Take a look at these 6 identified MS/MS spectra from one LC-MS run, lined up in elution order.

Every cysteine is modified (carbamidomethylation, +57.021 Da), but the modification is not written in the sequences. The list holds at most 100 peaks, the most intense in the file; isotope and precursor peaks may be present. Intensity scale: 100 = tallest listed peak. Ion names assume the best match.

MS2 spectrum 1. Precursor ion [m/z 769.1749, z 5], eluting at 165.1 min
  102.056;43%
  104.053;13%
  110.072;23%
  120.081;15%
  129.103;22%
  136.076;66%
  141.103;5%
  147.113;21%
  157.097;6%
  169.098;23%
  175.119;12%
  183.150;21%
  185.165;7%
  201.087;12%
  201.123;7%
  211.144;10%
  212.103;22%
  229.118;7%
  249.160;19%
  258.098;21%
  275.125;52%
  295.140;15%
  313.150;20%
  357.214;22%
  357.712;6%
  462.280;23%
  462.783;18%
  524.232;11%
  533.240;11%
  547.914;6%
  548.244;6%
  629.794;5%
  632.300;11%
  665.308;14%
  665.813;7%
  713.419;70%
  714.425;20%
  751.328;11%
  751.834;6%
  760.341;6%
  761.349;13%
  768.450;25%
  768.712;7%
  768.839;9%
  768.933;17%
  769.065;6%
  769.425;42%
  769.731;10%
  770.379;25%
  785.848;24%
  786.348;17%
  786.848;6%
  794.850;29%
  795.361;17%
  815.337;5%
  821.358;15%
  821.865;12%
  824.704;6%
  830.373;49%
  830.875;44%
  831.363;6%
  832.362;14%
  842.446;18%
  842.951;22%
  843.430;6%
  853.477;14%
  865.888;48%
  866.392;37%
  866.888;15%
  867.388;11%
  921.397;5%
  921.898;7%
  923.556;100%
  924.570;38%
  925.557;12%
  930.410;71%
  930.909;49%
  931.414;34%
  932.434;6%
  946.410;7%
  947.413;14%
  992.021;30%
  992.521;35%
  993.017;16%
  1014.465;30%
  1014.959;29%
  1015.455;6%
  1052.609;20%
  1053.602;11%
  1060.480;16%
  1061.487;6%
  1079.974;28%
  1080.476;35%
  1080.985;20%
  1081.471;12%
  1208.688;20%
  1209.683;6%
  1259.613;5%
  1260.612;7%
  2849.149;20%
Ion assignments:
147.113	y1
713.419	y6
357.214	y6^2+
923.556	y8
462.280	y8^2+
1052.609	y9
1208.688	y11
842.446	y15^2+
992.021	y18^2+
275.125	b2
629.794	b11^2+
665.308	b12^2+
751.328	b14^2+
794.850	b15^2+
830.373	b16^2+
865.888	b17^2+
930.410	b18^2+
1014.465	b20^2+
1079.974	b21^2+
129.103	y1-H2O
785.848	b15-H2O^2+
821.358	b16-H2O^2+
921.397	b18-H2O^2+
141.103	int. PA-CO
157.097	int. GV
169.098	int. PA
183.150	int. PL-CO
201.087	int. AE
201.123	int. VE-CO
211.144	int. PL
212.103	int. PN
229.118	int. VE
295.140	int. PNT-H2O
313.150	int. PNT
632.300	int. PNTYGV
102.056	immonium E
104.053	immonium M
110.072	immonium H
136.076	immonium Y
357.712	y6^2+ 13C
462.783	y8^2+ 13C
665.813	b12^2+ 13C
714.425	y6 13C
751.834	b14^2+ 13C
786.348	b15-H2O^2+ 13C
786.848	b15-H2O^2+ 13C2
821.865	b16-H2O^2+ 13C
830.875	b16^2+ 13C
842.951	y15^2+ 13C
866.392	b17^2+ 13C
866.888	b17^2+ 13C2
867.388	b17^2+ 13C3
921.898	b18-H2O^2+ 13C
930.909	b18^2+ 13C
931.414	b18^2+ 13C2
992.521	y18^2+ 13C
993.017	y18^2+ 13C2
1014.959	b20^2+ 13C
1015.455	b20^2+ 13C2
1080.476	b21^2+ 13C
1080.985	b21^2+ 13C2
1209.683	y11 13C
Sequence: HHPSNKEEEGLAN(deam)GSAAEPAMPNTYGVEPLPQEVLK
Chance of being right: 90%
Mods: deamidation on N13; Bonds covered: 15 of 35; From protein: DNA replication licensing factor MCM2 (MCM2, P49736); Order not shown by the fragments: P3-L11, N13-G14, P19-A20, P22-Y25, G26-V27, P29-L30, P31-L35

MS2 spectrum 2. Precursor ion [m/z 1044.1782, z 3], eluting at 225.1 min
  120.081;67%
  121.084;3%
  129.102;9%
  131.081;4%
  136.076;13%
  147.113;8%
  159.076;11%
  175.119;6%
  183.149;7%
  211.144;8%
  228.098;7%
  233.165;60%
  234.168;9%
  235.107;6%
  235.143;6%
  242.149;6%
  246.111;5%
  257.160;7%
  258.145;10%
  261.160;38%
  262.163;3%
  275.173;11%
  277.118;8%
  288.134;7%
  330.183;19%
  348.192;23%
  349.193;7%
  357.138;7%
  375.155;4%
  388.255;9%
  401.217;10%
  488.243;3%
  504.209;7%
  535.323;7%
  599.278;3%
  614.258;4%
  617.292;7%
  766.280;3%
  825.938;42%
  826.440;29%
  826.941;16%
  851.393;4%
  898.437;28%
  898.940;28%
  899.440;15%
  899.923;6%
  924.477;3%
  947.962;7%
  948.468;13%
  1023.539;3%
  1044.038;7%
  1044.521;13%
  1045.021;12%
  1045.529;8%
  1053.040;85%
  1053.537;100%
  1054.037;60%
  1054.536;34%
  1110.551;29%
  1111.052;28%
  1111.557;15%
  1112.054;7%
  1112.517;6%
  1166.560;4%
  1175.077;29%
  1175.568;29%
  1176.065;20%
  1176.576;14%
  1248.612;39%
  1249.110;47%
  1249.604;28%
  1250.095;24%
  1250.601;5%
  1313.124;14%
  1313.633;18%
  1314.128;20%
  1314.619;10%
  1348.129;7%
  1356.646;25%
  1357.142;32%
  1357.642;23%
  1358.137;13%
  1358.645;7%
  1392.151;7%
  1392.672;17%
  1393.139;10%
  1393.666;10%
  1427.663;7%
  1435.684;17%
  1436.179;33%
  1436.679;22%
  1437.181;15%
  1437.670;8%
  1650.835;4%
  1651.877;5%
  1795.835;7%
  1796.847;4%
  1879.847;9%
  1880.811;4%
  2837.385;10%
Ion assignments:
147.113	y1
275.173	y2
388.255	y3
535.323	y4
898.437	y16^2+
947.962	y17^2+
1053.040	y19^2+
1110.551	y20^2+
1175.077	y21^2+
1248.612	y22^2+
1313.124	y23^2+
1356.646	y24^2+
1392.151	y25^2+
1435.684	y26^2+
261.160	b2
348.192	b3
1392.672	b13
129.102	y1-H2O
257.160	y2-H2O
258.145	y2-NH3
1166.560	y21-NH3^2+
1348.129	y24-NH3^2+
330.183	b3-H2O
401.217	b4-H2O
488.243	b5-H2O
617.292	b6-H2O
233.165	a2
131.081	int. SA-CO
159.076	int. SA
183.149	int. PL-CO
211.144	int. PL
228.098	int. SAS-H2O
235.107	int. FS
242.149	int. LQ
246.111	int. SAS
277.118	int. EF
120.081	immonium F
121.084	immonium F 13C
234.168	a2 13C
262.163	b2 13C
349.193	b3 13C
898.940	y16^2+ 13C
899.440	y16^2+ 13C2
948.468	y17^2+ 13C
1053.537	y19^2+ 13C
1054.037	y19^2+ 13C2
1054.536	y19^2+ 13C3
1111.052	y20^2+ 13C
1111.557	y20^2+ 13C2
1112.054	y20^2+ 13C3
1249.110	y22^2+ 13C
1249.604	y22^2+ 13C2
1250.095	y22^2+ 13C3
1313.633	y23^2+ 13C
1314.128	y23^2+ 13C2
1314.619	y23^2+ 13C3
1357.142	y24^2+ 13C
1357.642	y24^2+ 13C2
1358.137	y24^2+ 13C3
1393.666	b13 13C
1436.179	y26^2+ 13C
1436.679	y26^2+ 13C2
1437.181	y26^2+ 13C3
Sequence: LFSASEFEDPLVGEDTERANSMGLFLQK
Chance of being right: 99%
Mods: none; Bonds covered: 15 of 27; From protein: Squalene synthase (FDFT1, P37268); Order not shown by the fragments: L1-F2, P10-L11, E14-L24

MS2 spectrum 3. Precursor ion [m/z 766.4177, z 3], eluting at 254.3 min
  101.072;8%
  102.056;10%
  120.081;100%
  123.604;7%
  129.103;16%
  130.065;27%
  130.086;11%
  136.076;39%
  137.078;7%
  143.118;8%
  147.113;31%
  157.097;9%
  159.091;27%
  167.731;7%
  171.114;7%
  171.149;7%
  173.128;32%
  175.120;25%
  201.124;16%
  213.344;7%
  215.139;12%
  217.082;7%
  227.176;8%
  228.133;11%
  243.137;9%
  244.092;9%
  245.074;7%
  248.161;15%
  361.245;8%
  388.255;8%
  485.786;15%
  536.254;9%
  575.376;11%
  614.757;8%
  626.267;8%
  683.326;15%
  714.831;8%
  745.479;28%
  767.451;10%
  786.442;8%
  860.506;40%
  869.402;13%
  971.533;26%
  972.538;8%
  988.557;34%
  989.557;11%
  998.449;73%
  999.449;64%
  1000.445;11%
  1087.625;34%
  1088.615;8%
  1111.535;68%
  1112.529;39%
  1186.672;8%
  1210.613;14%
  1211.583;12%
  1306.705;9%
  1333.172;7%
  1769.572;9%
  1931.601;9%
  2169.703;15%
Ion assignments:
147.113	y1
248.161	y2
361.245	y3
575.376	y5
745.479	y7
860.506	y8
988.557	y9
1087.625	y10
536.254	b4
683.326	b5
869.402	b6
998.449	b7
1111.535	b8
1210.613	b9
129.103	y1-H2O
130.086	y1-NH3
971.533	y9-NH3
485.786	y9-H2O^2+
143.118	int. GI-CO
171.114	int. GI
215.139	int. IT
227.176	int. LI
228.133	int. LN
244.092	int. QD
101.072	immonium Q
102.056	immonium E
120.081	immonium F
159.091	immonium W
972.538	y9-NH3 13C
989.557	y9 13C
999.449	b7 13C
1000.445	b7 13C2
1112.529	b8 13C
Sequence: (carb)-QLNHFWEIVVQDGITLITK
Chance of being right: 99%
Mods: carbamylation on the N-terminus; Bonds covered: 13 of 18; From protein: X-ray repair cross-complementing protein 5 (XRCC5, P13010); Order not shown by the fragments: Q1-H4, G13-I14, T15-L16

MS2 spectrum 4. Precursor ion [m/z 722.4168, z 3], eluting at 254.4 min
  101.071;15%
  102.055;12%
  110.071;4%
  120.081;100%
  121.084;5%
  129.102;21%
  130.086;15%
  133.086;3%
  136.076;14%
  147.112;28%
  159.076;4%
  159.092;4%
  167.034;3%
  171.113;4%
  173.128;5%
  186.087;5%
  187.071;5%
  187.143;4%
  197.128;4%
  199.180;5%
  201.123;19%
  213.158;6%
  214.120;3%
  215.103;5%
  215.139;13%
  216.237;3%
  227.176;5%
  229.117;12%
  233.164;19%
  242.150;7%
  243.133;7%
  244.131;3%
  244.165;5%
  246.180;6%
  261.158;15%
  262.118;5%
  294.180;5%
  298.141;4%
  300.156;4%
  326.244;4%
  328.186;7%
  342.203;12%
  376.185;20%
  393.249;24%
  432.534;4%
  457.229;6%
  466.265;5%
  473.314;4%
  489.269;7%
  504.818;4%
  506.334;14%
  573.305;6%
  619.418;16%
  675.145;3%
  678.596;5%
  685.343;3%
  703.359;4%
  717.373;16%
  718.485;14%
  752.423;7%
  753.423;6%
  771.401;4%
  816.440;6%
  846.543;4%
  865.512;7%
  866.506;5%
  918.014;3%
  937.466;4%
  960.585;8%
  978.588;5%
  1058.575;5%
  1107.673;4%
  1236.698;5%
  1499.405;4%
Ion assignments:
147.112	y1
246.180	y2
393.249	y3
197.128	y3^2+
506.334	y4
619.418	y5
718.485	y6
846.543	y7
960.585	y8
1236.698	y10
261.158	b2
376.185	b3
489.269	b4
717.373	b6
816.440	b7
1058.575	b9
129.102	y1-H2O
130.086	y1-NH3
233.164	a2
199.180	int. LL-CO
201.123	int. DL-CO
213.158	int. VL
215.103	int. DV
215.139	int. LE-CO
227.176	int. LL
229.117	int. DL
243.133	int. LE
262.118	int. FN
326.244	int. VII
328.186	int. LDV
342.203	int. DLL
457.229	int. DLLD
473.314	int. VIIF
101.071	immonium Q
102.055	immonium E
120.081	immonium F
121.084	immonium F 13C
Sequence: LFDLLDVLEFNQVIIFVK
Chance of being right: 99%
Mods: none; Bonds covered: 15 of 17; From protein: ATP-dependent RNA helicase DDX39A (DDX39A, O00148); Order not shown by the fragments: L1-F2, L5-D6

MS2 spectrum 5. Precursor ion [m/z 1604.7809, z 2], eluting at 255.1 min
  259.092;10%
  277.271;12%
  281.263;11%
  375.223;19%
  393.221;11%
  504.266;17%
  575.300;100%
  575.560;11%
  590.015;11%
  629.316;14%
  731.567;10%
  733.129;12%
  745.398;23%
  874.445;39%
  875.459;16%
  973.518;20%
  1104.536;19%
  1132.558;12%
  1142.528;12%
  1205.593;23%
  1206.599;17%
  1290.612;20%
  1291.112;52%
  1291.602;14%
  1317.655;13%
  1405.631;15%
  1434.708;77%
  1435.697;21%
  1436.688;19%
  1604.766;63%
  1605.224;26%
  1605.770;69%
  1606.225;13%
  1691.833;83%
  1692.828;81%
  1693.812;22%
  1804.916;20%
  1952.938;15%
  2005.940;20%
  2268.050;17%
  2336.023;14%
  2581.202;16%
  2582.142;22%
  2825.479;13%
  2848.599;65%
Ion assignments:
375.223	y3
504.266	y4
575.300	y5
745.398	y7
874.445	y8
973.518	y9
1104.536	y10
1205.593	y11
1434.708	y13
1691.833	y16
1804.916	y17
1290.612	y24^2+
629.316	b6
1142.528	b11
1604.766	parent^2+
259.092	int. EE
1206.599	y11 13C
1291.112	y24^2+ 13C
1291.602	y24^2+ 13C2
1692.828	y16 13C
Sequence: GILEESPSEAEDFISGITQTMVEAVAEVEK
Chance of being right: 90%
Mods: none; Bonds covered: 13 of 29; From protein: Zinc finger protein 638 (ZNF638, Q14966); Order not shown by the fragments: G1-S6, P7-E11, D12-F13, S15-I17, T18-Q19, A24-V25, V28-K30

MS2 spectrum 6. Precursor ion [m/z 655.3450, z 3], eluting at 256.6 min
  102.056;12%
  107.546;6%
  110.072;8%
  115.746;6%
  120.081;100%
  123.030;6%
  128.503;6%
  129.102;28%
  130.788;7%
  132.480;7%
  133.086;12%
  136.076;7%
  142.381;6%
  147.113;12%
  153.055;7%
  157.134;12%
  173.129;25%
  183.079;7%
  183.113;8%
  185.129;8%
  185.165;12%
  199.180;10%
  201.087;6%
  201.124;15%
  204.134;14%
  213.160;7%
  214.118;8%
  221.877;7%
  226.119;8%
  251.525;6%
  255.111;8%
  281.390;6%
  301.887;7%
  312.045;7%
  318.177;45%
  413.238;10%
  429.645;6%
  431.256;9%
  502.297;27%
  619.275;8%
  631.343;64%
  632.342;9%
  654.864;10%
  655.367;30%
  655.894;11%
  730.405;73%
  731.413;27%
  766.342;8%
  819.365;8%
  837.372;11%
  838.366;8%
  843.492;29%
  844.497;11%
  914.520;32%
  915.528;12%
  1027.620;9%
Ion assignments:
147.113	y1
204.134	y2
318.177	y3
431.256	y4
502.297	y5
631.343	y6
730.405	y7
843.492	y8
914.520	y9
1027.620	y10
255.111	b3
129.102	y1-H2O
413.238	y8-H2O^2+
157.134	int. AL-CO
185.129	int. AL
185.165	int. IV-CO
201.087	int. EA
213.160	int. IV
619.275	int. PGTSFE
102.056	immonium E
120.081	immonium F
632.342	y6 13C
731.413	y7 13C
844.497	y8 13C
915.528	y9 13C
Sequence: (carb)-GPGTSFEFALAIVEALNGK
Chance of being right: 99%
Mods: carbamylation on the N-terminus; Bonds covered: 11 of 18; From protein: Parkinson disease protein 7 (PARK7, Q99497); Order not shown by the fragments: G1-G3, T4-A9

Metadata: Sample organism: Homo sapiens. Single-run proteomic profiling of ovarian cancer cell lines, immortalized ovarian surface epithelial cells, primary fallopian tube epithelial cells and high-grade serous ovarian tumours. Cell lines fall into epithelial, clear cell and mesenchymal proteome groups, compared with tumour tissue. Experimental condition: material: cell line; strain: TOV112DR. Proteolysis: trypsin. Fragmented by HCD.